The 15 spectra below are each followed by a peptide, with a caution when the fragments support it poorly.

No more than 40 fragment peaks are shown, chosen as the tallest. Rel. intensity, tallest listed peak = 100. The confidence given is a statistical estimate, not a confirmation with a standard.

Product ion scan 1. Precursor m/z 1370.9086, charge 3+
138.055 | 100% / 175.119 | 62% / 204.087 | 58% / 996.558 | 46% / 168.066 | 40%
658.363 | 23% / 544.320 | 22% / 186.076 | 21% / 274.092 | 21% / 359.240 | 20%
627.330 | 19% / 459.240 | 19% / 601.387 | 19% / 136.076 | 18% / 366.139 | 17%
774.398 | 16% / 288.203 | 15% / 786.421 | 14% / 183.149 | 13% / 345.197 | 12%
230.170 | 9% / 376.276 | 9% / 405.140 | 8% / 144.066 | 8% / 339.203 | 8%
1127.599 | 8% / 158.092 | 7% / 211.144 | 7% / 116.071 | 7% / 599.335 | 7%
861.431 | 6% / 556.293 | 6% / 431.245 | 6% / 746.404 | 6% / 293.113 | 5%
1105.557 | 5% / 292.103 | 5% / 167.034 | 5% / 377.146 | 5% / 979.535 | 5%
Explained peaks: nothing assigned
Call: not identified

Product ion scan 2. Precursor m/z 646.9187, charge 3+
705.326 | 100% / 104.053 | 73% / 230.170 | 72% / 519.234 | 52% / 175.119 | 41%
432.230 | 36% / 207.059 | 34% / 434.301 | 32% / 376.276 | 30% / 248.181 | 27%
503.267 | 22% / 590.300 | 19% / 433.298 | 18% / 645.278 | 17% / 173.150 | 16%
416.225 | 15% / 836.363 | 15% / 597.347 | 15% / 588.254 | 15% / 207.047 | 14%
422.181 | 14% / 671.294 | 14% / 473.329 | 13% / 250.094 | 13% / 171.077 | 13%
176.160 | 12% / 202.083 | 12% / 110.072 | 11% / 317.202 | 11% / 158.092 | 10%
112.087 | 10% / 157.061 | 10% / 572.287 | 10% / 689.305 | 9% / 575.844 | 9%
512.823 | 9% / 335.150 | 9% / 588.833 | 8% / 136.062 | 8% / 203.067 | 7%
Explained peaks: {"immonium M": 104.053, "immonium R-NH3": 112.087, "y1-NH3": 158.092, "y1": 175.119, "int NS": 202.083, "int SD": 203.067, "intact tag": 230.170, "b1": 317.202, "y2": 335.150, "y3": 422.181, "b2": 432.230, "b3": 503.267, "y4": 519.234, "b4-H2O": 572.287, "y5-H3PO4": 588.254, "b4": 590.300, "y6-H3PO4": 689.305, "b5": 705.326, "b6": 836.363}
Call: [+229.1629]-SDASDMNSDTS[+79.9663]PSC[+57.0215]R (confidence 95%)
Calculated mass: 1937.7335 Da

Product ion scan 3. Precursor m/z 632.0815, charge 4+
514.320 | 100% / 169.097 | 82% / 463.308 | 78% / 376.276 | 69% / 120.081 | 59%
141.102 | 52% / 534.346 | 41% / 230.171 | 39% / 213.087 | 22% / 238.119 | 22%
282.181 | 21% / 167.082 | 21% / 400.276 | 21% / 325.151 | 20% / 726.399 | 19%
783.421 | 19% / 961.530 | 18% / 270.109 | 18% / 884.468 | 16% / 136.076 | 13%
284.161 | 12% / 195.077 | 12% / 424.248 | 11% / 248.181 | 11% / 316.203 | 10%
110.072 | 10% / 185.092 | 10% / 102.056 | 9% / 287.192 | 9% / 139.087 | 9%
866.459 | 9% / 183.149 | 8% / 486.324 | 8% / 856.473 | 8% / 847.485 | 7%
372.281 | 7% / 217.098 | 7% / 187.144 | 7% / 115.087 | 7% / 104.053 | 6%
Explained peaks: {"immonium F": 120.081, "int PA-CO": 141.102, "int PA": 169.097, "int PD-CO": 185.092, "int PD": 213.087, "intact tag": 230.171, "int PDG": 270.109, "int PAL": 282.181, "b1": 287.192, "y4++": 316.203, "a2": 372.281, "y1": 376.276, "b2": 400.276, "y6-H3PO4++": 424.248, "y2": 463.308, "a3": 486.324, "b3": 514.320, "y3": 534.346, "b5": 726.399, "b6": 783.421, "y6-H3PO4": 847.485, "a7": 856.473, "b7-H2O": 866.459, "b7": 884.468, "y8-H3PO4": 961.530}
Call: [+229.1629]-GLNPDGTPALSTLGGFS[+79.9663]PASK[+229.1629] (confidence 98%)
Calculated mass: 2524.2980 Da

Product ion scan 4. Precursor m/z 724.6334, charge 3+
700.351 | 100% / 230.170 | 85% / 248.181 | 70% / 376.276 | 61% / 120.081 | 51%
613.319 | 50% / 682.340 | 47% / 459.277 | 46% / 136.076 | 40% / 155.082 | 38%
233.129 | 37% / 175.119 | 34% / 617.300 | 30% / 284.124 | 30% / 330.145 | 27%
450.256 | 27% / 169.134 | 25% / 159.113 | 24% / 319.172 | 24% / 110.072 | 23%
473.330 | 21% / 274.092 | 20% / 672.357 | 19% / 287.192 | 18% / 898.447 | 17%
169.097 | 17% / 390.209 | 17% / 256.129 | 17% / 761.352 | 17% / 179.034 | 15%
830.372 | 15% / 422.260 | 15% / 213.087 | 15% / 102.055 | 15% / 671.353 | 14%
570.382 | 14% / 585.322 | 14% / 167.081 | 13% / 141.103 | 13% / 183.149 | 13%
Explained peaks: {"immonium Y": 136.076, "y1": 175.119, "intact tag": 230.170, "b1": 287.192, "y3": 319.172, "y4": 390.209, "a2": 422.260, "b2": 450.256, "a3": 585.322, "b3": 613.319, "y7-H3PO4": 617.300, "a4": 672.357, "b4-H2O": 682.340, "b4": 700.351, "y9-H3PO4": 761.352}
Call: [+229.1629]-GYYSPYS[+79.9663]VSGSGS[+79.9663]TAGSR (confidence 25%); [+229.1629]-GYYSPYSVS[+79.9663]GSGS[+79.9663]TAGSR (confidence 20%); [+229.1629]-GYYSPYS[+79.9663]VSGSGST[+79.9663]AGSR (confidence 20%); [+229.1629]-GYYSPYSVS[+79.9663]GSGST[+79.9663]AGSR (confidence 15%)
Localization is not certain.

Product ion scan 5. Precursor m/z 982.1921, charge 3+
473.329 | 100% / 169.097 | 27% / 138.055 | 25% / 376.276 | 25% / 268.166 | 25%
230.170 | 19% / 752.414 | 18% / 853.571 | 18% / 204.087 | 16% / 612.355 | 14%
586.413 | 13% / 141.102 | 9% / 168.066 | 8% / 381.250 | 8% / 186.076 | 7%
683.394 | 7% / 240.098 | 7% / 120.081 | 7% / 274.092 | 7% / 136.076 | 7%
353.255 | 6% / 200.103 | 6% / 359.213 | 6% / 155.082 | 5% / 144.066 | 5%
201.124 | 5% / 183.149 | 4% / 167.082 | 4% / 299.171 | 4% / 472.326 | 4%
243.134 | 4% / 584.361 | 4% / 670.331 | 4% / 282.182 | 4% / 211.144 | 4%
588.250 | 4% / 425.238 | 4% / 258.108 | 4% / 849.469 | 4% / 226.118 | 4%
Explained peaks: nothing assigned
Call: no reliable match

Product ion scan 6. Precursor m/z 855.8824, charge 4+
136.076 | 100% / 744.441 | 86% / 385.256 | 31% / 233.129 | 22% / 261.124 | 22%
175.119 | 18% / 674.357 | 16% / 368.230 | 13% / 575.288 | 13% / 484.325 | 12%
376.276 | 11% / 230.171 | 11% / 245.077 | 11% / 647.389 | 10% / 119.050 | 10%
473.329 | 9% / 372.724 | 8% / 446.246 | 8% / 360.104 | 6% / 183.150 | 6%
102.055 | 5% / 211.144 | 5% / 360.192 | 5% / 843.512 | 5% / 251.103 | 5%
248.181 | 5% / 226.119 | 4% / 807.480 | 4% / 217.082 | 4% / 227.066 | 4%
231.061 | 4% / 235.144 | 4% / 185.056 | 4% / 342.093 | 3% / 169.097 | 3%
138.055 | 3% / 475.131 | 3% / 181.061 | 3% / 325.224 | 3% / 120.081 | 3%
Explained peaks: nothing assigned
Call: no peptide assigned

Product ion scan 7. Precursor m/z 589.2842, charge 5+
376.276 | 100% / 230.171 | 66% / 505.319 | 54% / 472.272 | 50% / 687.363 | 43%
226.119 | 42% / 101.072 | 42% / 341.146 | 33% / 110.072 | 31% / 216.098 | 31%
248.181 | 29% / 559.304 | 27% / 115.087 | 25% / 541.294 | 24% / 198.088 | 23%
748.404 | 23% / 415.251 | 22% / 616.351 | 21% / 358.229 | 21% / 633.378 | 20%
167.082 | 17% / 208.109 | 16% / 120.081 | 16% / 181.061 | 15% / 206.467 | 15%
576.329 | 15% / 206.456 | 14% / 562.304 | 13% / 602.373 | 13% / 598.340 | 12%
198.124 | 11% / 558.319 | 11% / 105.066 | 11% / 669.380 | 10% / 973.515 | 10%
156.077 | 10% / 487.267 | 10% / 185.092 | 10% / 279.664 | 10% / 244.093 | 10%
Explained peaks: nothing assigned
Call: none found

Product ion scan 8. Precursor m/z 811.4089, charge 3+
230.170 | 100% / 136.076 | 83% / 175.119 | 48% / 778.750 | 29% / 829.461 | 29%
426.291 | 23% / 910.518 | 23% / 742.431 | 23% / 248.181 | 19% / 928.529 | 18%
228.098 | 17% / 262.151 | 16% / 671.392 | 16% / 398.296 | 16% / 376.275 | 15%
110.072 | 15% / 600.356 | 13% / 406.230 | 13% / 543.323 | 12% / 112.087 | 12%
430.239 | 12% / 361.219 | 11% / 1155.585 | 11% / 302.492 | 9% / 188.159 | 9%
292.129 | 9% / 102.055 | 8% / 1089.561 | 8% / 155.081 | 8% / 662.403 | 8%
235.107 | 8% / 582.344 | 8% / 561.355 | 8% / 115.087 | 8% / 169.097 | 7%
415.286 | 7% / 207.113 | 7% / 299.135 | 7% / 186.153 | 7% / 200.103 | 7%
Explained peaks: {"immonium R-NH3": 112.087, "immonium Y": 136.076, "y1": 175.119, "int AGA": 200.103, "int YA-CO": 207.113, "intact tag": 230.170, "int YA": 235.107, "y2": 262.151, "int YAG": 292.129, "y3": 361.219, "a2": 398.296, "b2": 426.291, "y4-H3PO4": 430.239, "y5-H3PO4": 543.323, "b4-H2O": 582.344, "b4": 600.356, "b5": 671.392, "b6": 742.431, "precursor-H3PO4+++": 778.750, "b7": 829.461, "b8-H2O": 910.518, "b8": 928.529}
Call: [+229.1629]-PVSSAASVYAGAGGSGSRIS[+79.9663]VSR (confidence 70%); [+229.1629]-PVSSAASVYAGAGGSGS[+79.9663]RISVSR (confidence 10%); [+229.1629]-PVSSAASVYAGAGGS[+79.9663]GSRISVSR (confidence 10%)
Localization is not certain.

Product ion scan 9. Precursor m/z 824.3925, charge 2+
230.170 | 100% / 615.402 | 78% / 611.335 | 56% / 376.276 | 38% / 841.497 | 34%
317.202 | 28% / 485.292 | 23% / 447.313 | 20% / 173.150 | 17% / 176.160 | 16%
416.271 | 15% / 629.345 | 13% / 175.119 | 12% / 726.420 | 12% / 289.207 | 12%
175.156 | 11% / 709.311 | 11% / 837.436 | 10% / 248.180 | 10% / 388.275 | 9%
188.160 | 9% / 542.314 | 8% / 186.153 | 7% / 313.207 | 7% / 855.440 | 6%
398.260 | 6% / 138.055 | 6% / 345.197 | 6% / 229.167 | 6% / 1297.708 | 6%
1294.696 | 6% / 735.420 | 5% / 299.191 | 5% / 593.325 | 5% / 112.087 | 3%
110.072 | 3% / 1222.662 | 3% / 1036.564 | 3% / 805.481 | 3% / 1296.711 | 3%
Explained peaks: {"intact tag": 230.170, "a1": 289.207, "b1": 317.202, "y1": 376.276, "a2": 388.275, "b2-H2O": 398.260, "b2": 416.271, "y2": 447.313, "b3-H3PO4": 485.292, "b4-H3PO4": 542.314, "y4": 615.402, "b5-H3PO4": 709.311, "y6": 841.497}
Call: [+229.1629]-SVS[+79.9663]GS[+79.9663]PEPAAK[+229.1629] (confidence 99%)
Calculated mass: 1646.7724 Da

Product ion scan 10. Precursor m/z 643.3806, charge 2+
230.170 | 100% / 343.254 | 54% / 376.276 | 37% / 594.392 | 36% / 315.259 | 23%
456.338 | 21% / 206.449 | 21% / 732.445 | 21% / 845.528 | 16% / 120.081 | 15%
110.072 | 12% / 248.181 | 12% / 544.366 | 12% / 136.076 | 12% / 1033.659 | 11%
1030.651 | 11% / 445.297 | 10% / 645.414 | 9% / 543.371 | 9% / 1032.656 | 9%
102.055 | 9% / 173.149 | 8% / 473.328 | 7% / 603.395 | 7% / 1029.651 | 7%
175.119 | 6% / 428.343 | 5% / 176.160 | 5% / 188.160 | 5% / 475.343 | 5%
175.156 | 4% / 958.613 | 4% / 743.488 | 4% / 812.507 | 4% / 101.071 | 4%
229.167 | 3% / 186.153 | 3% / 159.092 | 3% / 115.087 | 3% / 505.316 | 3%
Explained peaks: {"intact tag": 230.170, "a1": 315.259, "b1": 343.254, "y1": 376.276, "a2": 428.343, "y2-H3PO4": 445.297, "b2": 456.338, "b3": 543.371, "precursor-H3PO4++": 594.392, "y4-H3PO4": 645.414, "y5-H3PO4": 732.445, "b5": 743.488, "b6-H3PO4": 812.507, "y6-H3PO4": 845.528}
Call: [+229.1629]-ILSVTS[+79.9663]K[+229.1629] (confidence 80%); [+229.1629]-LIST[+79.9663]VSK[+229.1629] (confidence 15%)

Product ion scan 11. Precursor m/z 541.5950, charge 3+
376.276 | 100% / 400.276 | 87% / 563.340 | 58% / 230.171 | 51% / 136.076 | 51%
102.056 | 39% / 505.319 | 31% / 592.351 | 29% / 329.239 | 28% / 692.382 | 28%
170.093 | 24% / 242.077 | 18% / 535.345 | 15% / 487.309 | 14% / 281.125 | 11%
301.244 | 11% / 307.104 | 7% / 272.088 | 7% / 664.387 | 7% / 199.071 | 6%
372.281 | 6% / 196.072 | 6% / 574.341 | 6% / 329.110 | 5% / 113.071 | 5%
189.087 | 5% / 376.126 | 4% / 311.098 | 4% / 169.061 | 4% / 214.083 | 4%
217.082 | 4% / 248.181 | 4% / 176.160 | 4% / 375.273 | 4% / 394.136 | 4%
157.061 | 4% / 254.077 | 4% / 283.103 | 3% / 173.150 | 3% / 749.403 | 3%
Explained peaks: {"immonium E": 102.056, "immonium Y": 136.076, "int SE-CO": 189.087, "int SE-H2O": 199.071, "int SE": 217.082, "intact tag": 230.171, "a1": 301.244, "b1": 329.239, "a2": 372.281, "y1": 376.276, "b2": 400.276, "y2-H2O": 487.309, "y2": 505.319, "a3": 535.345, "b3": 563.340, "y3-H2O": 574.341, "y3": 592.351, "a4": 664.387, "b4": 692.382, "b5": 749.403}
Call: [+229.1629]-VAYEGS[+79.9663]DSEK[+229.1629] (confidence 90%); [+229.1629]-VAYEGSDS[+79.9663]EK[+229.1629] (confidence 5%)
Localization is not certain.
Calculated mass: 1621.7642 Da

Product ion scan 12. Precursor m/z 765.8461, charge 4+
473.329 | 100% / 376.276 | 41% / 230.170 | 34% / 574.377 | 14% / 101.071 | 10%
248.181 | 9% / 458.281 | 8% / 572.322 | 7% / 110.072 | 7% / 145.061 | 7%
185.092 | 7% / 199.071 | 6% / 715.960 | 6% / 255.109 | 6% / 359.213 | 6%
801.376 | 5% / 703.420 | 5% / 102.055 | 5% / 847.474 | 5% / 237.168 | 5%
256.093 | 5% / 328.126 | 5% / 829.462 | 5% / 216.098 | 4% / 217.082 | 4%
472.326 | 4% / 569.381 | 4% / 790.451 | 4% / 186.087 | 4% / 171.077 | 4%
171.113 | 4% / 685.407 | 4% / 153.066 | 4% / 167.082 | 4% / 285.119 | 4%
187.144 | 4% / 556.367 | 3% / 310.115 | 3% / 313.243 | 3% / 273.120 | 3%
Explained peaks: nothing assigned
Call: no reliable match

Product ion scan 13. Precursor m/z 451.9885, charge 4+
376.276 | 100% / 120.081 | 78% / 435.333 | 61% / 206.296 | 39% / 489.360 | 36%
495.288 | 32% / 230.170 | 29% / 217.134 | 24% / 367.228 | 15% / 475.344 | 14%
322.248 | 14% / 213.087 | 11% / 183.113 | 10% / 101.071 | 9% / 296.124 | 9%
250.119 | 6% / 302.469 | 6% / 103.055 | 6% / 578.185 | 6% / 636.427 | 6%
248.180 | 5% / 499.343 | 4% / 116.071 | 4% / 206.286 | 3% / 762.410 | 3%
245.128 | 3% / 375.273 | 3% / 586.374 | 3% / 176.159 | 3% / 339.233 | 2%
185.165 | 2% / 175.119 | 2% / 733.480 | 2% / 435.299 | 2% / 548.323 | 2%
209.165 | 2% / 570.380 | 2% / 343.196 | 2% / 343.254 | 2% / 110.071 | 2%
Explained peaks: {"immonium Q": 101.071, "immonium H": 110.071, "immonium F": 120.081, "int PD": 213.087, "int PF-CO": 217.134, "intact tag": 230.170, "int PF": 245.128, "a1": 339.233, "b1": 367.228, "y1": 376.276, "y2": 489.360, "b2": 495.288, "int PST[+79.9663]PD": 578.185, "y3": 636.427, "y4": 733.480, "b5-H3PO4": 762.410}
Call: [+229.1629]-HQPST[+79.9663]PDPFLK[+229.1629] (confidence 65%); [+229.1629]-HQPS[+79.9663]TPDPFLK[+229.1629] (confidence 30%)
Localization is not certain.

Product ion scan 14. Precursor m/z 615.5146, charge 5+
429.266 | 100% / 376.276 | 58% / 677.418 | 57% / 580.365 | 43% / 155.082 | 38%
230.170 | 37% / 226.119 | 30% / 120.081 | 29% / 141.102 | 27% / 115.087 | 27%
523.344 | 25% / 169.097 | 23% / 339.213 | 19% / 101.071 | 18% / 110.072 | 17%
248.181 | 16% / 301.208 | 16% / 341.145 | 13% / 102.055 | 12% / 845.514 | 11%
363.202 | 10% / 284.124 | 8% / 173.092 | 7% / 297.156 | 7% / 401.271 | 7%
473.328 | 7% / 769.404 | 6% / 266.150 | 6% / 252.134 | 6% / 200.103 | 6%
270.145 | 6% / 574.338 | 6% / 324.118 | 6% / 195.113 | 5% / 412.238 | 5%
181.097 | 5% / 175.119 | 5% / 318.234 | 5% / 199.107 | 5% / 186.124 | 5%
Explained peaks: nothing assigned
Call: no confident match

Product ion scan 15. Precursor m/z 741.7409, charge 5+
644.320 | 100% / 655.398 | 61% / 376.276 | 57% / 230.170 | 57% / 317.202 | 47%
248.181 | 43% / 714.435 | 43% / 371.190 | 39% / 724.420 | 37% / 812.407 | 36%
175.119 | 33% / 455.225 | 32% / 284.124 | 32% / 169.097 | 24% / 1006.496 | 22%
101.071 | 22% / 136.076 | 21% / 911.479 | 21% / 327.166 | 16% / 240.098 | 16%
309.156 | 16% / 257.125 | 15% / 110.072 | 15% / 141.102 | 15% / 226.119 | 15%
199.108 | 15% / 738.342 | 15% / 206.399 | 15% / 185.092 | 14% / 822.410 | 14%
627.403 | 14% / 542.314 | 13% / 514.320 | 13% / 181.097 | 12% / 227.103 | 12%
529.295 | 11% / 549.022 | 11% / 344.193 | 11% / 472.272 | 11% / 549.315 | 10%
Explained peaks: nothing assigned
Call: no peptide assigned

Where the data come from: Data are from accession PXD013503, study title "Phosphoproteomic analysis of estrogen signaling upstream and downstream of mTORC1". Organism: Homo sapiens. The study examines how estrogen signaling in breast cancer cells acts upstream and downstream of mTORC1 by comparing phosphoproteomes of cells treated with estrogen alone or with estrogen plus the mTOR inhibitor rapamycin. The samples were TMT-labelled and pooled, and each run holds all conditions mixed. Mass spectrometer: Q Exactive.